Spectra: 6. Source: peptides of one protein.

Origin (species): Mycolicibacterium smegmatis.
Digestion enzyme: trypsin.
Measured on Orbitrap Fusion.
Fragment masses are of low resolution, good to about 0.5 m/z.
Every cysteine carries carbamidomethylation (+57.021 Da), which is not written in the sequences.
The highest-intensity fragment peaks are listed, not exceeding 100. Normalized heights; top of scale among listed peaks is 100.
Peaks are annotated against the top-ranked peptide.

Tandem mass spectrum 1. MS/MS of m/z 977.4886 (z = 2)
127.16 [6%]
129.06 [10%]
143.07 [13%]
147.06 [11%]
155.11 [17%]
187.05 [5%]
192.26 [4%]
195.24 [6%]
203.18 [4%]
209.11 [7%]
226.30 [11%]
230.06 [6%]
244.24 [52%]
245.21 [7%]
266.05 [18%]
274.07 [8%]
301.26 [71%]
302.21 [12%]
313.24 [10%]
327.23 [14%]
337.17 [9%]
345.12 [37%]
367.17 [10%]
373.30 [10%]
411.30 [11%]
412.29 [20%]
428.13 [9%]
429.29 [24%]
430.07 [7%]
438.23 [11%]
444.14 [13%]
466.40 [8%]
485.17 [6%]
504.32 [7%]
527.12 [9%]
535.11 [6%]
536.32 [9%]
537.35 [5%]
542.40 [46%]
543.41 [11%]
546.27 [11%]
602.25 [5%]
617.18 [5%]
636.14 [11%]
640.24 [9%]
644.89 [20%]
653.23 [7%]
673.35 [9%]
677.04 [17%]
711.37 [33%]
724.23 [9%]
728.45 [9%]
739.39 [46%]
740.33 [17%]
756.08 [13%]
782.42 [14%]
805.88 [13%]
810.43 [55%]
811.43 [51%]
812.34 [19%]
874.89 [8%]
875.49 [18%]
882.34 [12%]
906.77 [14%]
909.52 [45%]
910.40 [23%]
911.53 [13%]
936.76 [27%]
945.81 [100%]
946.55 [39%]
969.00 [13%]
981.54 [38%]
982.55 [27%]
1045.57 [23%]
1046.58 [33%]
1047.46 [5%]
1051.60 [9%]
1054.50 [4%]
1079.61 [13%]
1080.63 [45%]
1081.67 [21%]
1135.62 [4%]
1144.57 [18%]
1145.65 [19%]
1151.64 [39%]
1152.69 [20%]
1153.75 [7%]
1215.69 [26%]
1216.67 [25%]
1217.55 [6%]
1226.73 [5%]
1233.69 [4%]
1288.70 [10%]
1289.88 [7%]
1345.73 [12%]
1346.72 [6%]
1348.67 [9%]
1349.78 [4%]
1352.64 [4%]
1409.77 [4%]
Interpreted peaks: [(129.06, "y1-H2O"), (143.07, "b2"), (147.06, "y1"), (226.30, "y2-H2O"), (230.06, "b3"), (244.24, "y2"), (301.26, "y3"), (327.23, "b4-H2O"), (345.12, "b4"), (411.30, "y4-H2O"), (412.29, "y4-NH3"), (429.29, "y4"), (444.14, "b5"), (542.40, "y5"), (543.41, "y5 isotope"), (602.25, "b7"), (677.04, "y13++"), (711.37, "a8 or y7-NH3"), (728.45, "y7"), (739.39, "b8"), (740.33, "b8 isotope"), (756.08, "y15++"), (782.42, "a9"), (810.43, "b9"), (875.49, "y8"), (906.77, "y18++"), (909.52, "b10"), (910.40, "b10 isotope"), (1045.57, "y10"), (1051.60, "a12"), (1079.61, "b12"), (1144.57, "y11"), (1215.69, "y12"), (1216.67, "y12 isotope"), (1226.73, "b13"), (1352.64, "y13"), (1409.77, "y14")]
Peptide: AASDVTGHAVGIM[Oxidation]ADLQGPK
Estimated probability: 0.99

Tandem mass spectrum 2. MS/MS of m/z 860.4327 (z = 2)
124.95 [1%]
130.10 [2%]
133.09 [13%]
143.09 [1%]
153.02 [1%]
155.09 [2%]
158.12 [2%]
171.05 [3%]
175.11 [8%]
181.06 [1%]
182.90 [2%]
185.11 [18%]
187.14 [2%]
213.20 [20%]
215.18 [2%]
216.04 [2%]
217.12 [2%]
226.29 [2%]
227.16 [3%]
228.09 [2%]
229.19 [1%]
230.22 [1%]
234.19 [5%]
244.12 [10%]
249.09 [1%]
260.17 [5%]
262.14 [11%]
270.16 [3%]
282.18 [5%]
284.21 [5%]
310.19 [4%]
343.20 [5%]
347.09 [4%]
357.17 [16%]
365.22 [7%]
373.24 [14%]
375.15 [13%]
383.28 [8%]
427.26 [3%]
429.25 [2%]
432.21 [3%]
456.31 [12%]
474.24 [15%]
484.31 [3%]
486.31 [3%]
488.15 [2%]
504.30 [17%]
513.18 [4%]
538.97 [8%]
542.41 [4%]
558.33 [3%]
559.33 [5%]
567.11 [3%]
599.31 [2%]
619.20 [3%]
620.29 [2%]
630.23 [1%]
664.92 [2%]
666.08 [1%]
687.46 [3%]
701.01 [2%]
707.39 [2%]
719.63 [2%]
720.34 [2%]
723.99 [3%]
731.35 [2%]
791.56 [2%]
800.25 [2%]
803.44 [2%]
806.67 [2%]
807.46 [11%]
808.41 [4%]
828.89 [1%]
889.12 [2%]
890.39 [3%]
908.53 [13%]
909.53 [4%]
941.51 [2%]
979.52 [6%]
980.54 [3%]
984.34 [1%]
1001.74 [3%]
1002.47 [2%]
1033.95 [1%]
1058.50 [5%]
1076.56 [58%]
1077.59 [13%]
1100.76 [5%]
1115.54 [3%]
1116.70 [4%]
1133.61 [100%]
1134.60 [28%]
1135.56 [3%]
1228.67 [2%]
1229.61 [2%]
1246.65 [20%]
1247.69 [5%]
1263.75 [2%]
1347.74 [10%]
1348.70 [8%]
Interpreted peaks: [(175.11, "y1"), (185.11, "a2"), (213.20, "b2"), (357.17, "y3-H2O"), (373.24, "b3"), (375.15, "y3"), (456.31, "b4-H2O"), (474.24, "b4"), (486.31, "y4-H2O"), (504.30, "y4"), (538.97, "y10++"), (559.33, "a5"), (619.20, "y5"), (720.34, "y6"), (807.46, "y7"), (808.41, "y7 isotope"), (890.39, "y8-H2O"), (908.53, "y8"), (909.53, "y8 isotope"), (979.52, "y9"), (980.54, "y9 isotope"), (1058.50, "y10-H2O"), (1076.56, "y10"), (1077.59, "y10 isotope"), (1115.54, "y11-H2O"), (1133.61, "y11"), (1134.60, "y11 isotope"), (1246.65, "y12"), (1247.69, "y12 isotope"), (1347.74, "y13"), (1348.70, "y13 isotope")]
Peptide: IVCTLGPATSTDETVR
Estimated probability: 0.99

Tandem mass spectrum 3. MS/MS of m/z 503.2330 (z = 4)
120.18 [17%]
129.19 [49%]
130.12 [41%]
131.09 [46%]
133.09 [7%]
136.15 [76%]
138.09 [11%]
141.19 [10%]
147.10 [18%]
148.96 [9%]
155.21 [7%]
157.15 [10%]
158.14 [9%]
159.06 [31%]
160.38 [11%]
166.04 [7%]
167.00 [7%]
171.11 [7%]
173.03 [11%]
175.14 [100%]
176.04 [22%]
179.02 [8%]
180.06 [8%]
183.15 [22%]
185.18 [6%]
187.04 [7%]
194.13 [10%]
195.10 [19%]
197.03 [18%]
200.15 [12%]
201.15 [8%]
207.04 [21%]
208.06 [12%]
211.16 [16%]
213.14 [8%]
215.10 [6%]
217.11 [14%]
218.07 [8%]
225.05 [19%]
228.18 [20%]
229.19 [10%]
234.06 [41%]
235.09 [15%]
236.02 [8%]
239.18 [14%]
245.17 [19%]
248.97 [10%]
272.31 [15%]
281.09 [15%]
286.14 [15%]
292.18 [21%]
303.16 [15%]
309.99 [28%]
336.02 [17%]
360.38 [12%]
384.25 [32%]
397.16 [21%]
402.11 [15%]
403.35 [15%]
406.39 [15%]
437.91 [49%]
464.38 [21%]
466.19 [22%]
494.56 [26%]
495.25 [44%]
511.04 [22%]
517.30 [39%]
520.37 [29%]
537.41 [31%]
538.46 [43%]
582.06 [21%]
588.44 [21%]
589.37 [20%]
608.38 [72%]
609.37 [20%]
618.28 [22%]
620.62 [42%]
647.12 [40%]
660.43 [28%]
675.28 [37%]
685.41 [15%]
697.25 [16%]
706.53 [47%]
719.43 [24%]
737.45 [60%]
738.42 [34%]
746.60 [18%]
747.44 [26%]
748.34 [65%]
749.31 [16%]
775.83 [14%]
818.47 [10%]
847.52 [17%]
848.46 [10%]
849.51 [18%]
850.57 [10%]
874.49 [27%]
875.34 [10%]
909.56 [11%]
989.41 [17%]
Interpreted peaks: [(120.18, "Imm-F"), (136.15, "Imm-Y"), (157.15, "y1-H2O"), (175.14, "y1"), (200.15, "a2"), (211.16, "b2-NH3"), (228.18, "b2"), (303.16, "y2"), (437.91, "y7++"), (495.25, "y8++"), (517.30, "y13+++"), (537.41, "y4"), (608.38, "y5"), (609.37, "y5 isotope"), (620.62, "y10++"), (706.53, "y12++"), (719.43, "y6-H2O"), (737.45, "y6"), (738.42, "y6 isotope"), (818.47, "y14++"), (874.49, "y7"), (875.34, "y7 isotope"), (989.41, "y8")]
Peptide: LNFSHGDYSDHEAAYKR
Estimated probability: 0.99

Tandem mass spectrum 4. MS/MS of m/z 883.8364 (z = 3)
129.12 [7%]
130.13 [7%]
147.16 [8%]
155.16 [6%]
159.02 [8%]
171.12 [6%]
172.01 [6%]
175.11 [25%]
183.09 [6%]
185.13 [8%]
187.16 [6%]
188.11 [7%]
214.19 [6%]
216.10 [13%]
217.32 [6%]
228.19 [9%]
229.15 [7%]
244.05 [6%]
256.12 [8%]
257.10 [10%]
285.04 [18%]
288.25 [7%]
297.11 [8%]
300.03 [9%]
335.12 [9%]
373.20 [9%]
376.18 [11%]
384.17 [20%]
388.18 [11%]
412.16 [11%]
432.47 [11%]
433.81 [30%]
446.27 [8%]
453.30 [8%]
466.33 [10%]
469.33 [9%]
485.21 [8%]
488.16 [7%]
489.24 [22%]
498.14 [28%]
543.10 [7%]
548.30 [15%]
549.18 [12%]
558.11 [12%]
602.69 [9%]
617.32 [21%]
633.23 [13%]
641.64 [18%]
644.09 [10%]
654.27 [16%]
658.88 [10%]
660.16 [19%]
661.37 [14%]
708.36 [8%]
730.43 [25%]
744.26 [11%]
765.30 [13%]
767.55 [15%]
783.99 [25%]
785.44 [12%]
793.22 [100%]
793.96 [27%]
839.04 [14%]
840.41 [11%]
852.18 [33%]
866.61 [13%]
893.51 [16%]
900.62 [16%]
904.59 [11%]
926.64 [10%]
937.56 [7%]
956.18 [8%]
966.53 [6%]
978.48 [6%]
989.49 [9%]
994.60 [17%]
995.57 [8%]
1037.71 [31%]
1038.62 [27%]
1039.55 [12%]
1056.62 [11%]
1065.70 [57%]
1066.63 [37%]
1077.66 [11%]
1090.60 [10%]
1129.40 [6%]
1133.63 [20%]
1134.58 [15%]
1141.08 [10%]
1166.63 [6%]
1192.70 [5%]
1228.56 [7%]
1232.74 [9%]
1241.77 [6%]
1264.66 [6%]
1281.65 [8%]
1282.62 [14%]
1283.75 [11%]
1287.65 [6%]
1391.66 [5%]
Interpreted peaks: [(129.12, "a1"), (172.01, "b3++"), (175.11, "y1"), (214.19, "b2"), (384.17, "b7++"), (433.81, "b8++"), (469.33, "b9++"), (548.30, "y4"), (654.27, "b6"), (658.88, "b14++"), (661.37, "y5"), (744.26, "y14++"), (767.55, "b7"), (793.22, "y15++"), (866.61, "b8"), (937.56, "b9"), (989.49, "y8"), (994.60, "b10"), (995.57, "b10 isotope"), (1037.71, "a11"), (1065.70, "b11"), (1066.63, "b11 isotope"), (1133.63, "y10"), (1134.58, "y10 isotope"), (1232.74, "y11"), (1241.77, "b13-H2O")]
Peptide: RGELVVIVAGAPPGTVGSTNLIHVHR
Estimated probability: 0.99

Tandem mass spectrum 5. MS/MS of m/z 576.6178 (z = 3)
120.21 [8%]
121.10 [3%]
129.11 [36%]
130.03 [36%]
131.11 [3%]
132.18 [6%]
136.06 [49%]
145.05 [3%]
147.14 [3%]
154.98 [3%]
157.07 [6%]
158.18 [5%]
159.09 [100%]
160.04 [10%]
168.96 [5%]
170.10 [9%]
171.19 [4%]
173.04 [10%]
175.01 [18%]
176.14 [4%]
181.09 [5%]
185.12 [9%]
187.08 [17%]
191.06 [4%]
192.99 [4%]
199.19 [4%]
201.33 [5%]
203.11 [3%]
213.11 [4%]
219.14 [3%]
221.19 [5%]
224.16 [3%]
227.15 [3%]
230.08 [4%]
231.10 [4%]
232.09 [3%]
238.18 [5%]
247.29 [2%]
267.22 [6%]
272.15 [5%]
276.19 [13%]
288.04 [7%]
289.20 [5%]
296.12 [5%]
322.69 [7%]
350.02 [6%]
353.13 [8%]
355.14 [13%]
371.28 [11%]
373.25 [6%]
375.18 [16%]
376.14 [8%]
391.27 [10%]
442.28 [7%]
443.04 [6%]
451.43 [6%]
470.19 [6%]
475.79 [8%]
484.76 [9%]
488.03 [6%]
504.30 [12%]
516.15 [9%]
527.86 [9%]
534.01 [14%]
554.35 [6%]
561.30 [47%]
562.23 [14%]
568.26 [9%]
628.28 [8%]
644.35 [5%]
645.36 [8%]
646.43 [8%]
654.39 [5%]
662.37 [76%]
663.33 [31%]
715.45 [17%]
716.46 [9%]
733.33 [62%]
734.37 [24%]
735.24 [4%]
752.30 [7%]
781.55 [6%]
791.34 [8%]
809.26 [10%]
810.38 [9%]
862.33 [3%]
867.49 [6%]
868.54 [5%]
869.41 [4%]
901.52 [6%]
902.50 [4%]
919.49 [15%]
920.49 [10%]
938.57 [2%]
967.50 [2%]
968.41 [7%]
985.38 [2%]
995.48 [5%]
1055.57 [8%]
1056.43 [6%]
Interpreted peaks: [(136.06, "Imm-Y"), (157.07, "y1-H2O"), (159.09, "Imm-W"), (175.01, "y1"), (276.19, "b2"), (375.18, "y3"), (391.27, "b3"), (504.30, "y4"), (527.86, "y14+++"), (534.01, "b9++"), (561.30, "y5"), (562.23, "y5 isotope"), (628.28, "b6-H2O"), (644.35, "y6-H2O"), (645.36, "y6-NH3"), (662.37, "y6"), (663.33, "y6 isotope"), (733.33, "y7"), (734.37, "y7 isotope"), (809.26, "b7"), (919.49, "y8"), (920.49, "y8 isotope"), (995.48, "b8")]
Peptide: FKDGPTYWATGETVR
Estimated probability: 0.99

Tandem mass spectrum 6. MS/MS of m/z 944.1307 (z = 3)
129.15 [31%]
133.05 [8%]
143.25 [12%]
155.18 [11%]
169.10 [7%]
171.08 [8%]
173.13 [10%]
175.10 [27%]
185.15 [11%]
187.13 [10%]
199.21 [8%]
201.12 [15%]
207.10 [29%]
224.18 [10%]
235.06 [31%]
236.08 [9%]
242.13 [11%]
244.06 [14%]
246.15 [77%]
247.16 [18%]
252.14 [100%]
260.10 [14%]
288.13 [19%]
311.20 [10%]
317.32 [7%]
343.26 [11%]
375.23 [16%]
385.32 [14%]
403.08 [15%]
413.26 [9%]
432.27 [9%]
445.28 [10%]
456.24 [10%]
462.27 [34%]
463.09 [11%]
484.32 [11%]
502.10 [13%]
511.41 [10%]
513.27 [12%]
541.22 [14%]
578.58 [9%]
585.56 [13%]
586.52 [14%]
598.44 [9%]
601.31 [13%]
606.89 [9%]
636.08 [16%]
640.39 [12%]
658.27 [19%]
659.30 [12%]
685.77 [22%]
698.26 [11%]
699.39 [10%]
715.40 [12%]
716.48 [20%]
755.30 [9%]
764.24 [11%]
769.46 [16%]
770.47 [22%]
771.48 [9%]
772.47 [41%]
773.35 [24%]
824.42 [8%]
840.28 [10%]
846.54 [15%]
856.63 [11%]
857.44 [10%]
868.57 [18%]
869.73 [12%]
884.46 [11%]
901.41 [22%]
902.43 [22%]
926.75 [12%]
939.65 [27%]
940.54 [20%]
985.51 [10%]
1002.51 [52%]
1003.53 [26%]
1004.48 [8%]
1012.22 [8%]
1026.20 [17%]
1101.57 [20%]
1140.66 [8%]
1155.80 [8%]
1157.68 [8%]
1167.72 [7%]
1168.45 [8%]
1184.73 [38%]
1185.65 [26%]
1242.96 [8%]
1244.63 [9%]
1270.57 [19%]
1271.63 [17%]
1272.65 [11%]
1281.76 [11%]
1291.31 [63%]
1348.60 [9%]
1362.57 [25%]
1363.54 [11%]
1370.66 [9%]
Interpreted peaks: [(129.15, "y1-H2O"), (171.08, "b2"), (375.23, "y3"), (385.32, "b7++"), (462.27, "y4"), (463.09, "y4 isotope"), (511.41, "b5"), (640.39, "b6"), (658.27, "y6"), (715.40, "y7"), (769.46, "b7"), (772.47, "y8"), (773.35, "y8 isotope"), (868.57, "b8"), (869.73, "b8 isotope"), (884.46, "y9-NH3"), (901.41, "y9"), (985.51, "y10-NH3"), (1002.51, "y10"), (1003.53, "y10 isotope"), (1101.57, "y11"), (1270.57, "b12"), (1271.63, "b12 isotope"), (1362.57, "y13"), (1363.54, "y13 isotope")]
Peptide: VALKVEEVDGDDVVCTVTEGGPVSNNK
Estimated probability: 0.99

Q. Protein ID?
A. Pyruvate kinase (pyk, I7GAS3).

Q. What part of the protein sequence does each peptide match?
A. IVCTLGPATSTDETVR (7-22), LNFSHGDYSDHEAAYKR (34-50), AASDVTGHAVGIMADLQGPK (53-72), FKDGPTYWATGETVR (78-92), VALKVEEVDGDDVVCTVTEGGPVSNNK (129-155), RGELVVIVAGAPPGTVGSTNLIHVHR (441-466).

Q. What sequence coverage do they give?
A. The peptides cover 121 of the 472 residues, i.e. 26%.